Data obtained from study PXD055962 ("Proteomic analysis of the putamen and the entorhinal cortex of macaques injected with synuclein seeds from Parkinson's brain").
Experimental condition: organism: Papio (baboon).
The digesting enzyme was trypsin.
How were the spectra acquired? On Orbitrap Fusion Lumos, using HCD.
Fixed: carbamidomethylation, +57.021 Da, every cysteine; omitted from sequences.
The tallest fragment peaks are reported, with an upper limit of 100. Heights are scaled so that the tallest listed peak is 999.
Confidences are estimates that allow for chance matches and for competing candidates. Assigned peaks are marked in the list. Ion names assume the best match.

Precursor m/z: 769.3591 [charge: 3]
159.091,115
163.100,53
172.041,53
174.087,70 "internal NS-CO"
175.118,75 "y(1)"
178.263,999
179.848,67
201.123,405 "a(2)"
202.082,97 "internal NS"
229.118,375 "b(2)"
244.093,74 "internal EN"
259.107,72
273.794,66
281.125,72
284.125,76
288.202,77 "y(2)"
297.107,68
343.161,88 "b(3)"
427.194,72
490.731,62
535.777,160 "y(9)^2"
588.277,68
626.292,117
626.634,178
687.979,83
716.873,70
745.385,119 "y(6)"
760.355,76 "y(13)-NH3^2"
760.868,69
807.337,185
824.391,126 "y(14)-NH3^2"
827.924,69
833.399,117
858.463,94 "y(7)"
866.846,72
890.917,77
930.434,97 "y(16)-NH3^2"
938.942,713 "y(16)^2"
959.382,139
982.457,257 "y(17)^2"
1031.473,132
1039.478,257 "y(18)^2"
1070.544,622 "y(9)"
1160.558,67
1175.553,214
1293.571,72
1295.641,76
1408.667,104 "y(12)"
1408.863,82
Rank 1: VENSPDQQNSHPDLAQEEIR, 90%
Molecular formula: C94H148N30O38 | Bond coverage: 9 of 19 | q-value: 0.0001 | Protein match: Contactin associated protein 2 (CNTNAP2, A0A096MZP6) | Protein positions: 992-1011 | Order not shown by the fragments: V1-E2, P5-Q8, N9-H11, P12-D13, A15-E18